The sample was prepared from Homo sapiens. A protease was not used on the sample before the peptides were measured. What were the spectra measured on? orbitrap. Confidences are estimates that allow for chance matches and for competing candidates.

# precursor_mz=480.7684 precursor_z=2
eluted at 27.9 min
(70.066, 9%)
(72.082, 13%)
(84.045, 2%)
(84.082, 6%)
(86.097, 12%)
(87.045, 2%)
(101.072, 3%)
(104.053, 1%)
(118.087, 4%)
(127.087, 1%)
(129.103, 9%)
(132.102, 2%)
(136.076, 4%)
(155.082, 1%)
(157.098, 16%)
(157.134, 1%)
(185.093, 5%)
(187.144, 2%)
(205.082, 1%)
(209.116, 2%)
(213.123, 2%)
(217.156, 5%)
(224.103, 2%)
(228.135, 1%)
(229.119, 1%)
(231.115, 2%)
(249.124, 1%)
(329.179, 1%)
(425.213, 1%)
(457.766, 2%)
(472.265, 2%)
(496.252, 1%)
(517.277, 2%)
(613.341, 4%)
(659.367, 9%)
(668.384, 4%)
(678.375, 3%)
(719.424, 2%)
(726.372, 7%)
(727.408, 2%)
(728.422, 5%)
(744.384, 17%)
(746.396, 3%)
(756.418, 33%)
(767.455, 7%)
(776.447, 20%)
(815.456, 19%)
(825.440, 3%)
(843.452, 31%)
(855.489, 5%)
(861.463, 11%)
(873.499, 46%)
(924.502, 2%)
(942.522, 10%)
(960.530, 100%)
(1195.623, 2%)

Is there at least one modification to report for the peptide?
No modification to report.

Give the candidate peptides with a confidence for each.
SPGSRKMVV [0.99]

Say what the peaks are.
70.066 imm P; 72.082 imm V; 84.082 imm K-NH3; 104.053 imm M; 118.087 y1; 127.087 internal PG-CO; 155.082 internal PG; 157.098 a2; 185.093 b2; 217.156 y2; 224.103 b3-H2O; 231.115 internal MV; 613.341 b6; 719.424 y6; 726.372 b7-H2O; 744.384 b7; 776.447 y7; 815.456 a8; 825.440 b8-H2O; 843.452 b8; 855.489 y8-H2O; 873.499 y8; 960.530 parent

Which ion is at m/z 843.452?
The peak at m/z 843.452 comes from b8, that is, the first 8 residues (SPGSRKMV), charge 1+.

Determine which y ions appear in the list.
y1, y2, y6, y7 and y8.

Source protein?
Nuclear protein AMMECR1 (AMMECR1, Q9Y4X0), residues 118 to 126.

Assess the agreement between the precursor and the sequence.
Since the calculated m/z is 480.7684, the error works out to 0.0 ppm.